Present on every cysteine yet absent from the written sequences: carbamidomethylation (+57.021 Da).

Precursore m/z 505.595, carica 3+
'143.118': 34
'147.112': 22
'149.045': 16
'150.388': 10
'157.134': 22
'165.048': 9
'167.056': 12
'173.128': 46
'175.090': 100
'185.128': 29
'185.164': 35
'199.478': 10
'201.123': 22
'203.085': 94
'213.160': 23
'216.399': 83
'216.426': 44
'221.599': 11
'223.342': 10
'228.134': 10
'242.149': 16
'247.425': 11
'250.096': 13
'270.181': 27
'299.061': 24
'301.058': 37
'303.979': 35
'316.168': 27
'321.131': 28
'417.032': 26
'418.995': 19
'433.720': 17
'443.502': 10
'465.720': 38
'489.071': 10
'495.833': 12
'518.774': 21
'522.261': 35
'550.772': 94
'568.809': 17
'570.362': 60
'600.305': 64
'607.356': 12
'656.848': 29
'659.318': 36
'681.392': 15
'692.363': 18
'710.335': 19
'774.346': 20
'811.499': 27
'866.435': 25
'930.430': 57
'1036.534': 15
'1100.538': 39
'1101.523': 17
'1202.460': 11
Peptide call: MALVGLGVDHDM[Oxidation]LK
Match confidence: secure, 99%
Chemical formula: C65H111N17O20S2
Calculated monoisotopic mass: 1513.7633 Da
Cleavages seen: 9 of 13
Identified fragments: {"175.090": "a2", "550.772": "y10^2+", "203.085": "b2", "600.305": "y11^2+", "930.430": "y8", "1100.538": "y10", "465.720": "y8^2+", "659.318": "y5", "522.261": "y4", "185.164": "LV-CO internal", "656.848": "y12^2+", "185.128": "AL internal", "270.181": "LVG internal", "316.168": "b3", "866.435": "y8-CH4SO", "213.160": "LV internal", "147.112": "y1", "157.134": "AL-CO internal", "518.774": "y10-CH4SO^2+", "774.346": "y6", "692.363": "y13^2+", "433.720": "y8-CH4SO^2+", "1036.534": "y10-CH4SO", "228.134": "GLG internal"}

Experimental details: The sample was obtained from Danio rerio. Sample details: material: photoreceptor outer segments (retina); genotype: bbs1 knockout; time: adult, 5 months; extract: sucrose gradient enriched outer segments. The peptides result from digestion with trypsin. Acquisition: HCD on Q Exactive HF.